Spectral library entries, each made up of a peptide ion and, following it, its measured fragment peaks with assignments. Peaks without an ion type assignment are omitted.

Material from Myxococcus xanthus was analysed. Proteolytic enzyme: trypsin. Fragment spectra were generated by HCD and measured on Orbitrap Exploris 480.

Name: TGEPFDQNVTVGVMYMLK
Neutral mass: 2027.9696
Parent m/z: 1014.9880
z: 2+
m/z  интенсивность (%)  отнесение
871.9379  100  y15++ isotope
1041.5485  86  y9
871.4388  79  y15++
841.4313  56  y7
1254.6693  39  y11
360.1552  36  int. PFD
685.3432  29  y5
940.4985  26  y8
1140.6196  25  y10
1497.7411  22  y13
1382.7251  18  y12
488.2158  17  int. PFDQ
862.9293  17  y15-NH3++
391.2375  16  y3
988.4476  14  b9
554.3030  13  y4
260.1967  13  y2
1365.7010  12  y12-NH3
1742.8716  11  y15 isotope
602.2590  11  int. PFDQN
647.2692  11  b6
1006.4942  10  precursor-NH3++
971.4244  10  b9-NH3
1644.8052  9  y14
1741.8801  9  y15
775.3269  9  b7
288.1188  7  b3
1089.4934  6  b10
1005.9971  5  precursor-H2O++
385.1721  5  b4
//
How sure: 99%

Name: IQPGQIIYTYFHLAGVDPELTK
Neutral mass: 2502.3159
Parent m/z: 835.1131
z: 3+
m/z  интенсивность (%)  отнесение
587.3401  100  y5
1131.6029  89  y20++
283.1400  66  int. QPG
396.2245  45  b4
754.7324  43  y20+++
929.4946  38  y9
933.9790  35  y16++
877.4432  25  y15++
858.4507  23  y8
1179.6321  21  y11
509.3121  21  int. PGQII
991.0261  20  y17++ isotope
1042.5779  20  y10
1753.8831  18  y15
702.3638  17  y6
368.2296  16  a4
1591.8298  14  y14 isotope
1590.8179  13  y14
672.3713  13  int. PGQIIY
990.5272  13  y17++
1326.7048  11  y12
1083.0787  10  y19++
590.3236  10  y11++
361.2488  9  y3
745.3897  7  y13++
663.8582  7  y12++
569.3274  7  y5-H2O
1866.9606  6  y16
795.9124  5  y14++
//
How sure: 99%